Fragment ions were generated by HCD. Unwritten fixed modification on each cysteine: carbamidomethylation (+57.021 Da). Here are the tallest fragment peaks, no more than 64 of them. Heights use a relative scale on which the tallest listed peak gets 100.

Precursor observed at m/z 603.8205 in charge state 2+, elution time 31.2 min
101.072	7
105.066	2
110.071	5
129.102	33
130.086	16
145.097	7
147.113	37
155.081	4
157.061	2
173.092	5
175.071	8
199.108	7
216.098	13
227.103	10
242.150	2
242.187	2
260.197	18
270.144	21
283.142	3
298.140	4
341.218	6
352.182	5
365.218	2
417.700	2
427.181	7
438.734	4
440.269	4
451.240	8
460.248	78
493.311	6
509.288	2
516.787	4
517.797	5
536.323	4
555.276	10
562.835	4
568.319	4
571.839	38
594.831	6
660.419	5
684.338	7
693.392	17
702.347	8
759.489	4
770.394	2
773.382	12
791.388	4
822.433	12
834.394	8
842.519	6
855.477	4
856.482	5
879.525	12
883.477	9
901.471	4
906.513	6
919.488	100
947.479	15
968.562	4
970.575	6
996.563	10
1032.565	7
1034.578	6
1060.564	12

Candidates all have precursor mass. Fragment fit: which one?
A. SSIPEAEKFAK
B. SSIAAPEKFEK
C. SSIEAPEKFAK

A, that is, SSIPEAEKFAK.

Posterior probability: 0.90
Labelled peaks: y8 (919.488), y8++ (460.248), y1 (147.113), y1-H2O (129.102), b3-H2O (270.144), y6 (693.392), y1-NH3 (130.086), y7 (822.433), internal PEAEK (555.276), internal PE (227.103), internal PEAEKF (702.347), y8-H2O++ (451.240), b2 (175.071), y9 (1032.565), internal PEAE (427.181), internal PE-CO (199.108), y4 (493.311), y9++ (516.787), internal PEA (298.140), y8-H2O (901.471), b2-H2O (157.061), y3 (365.218)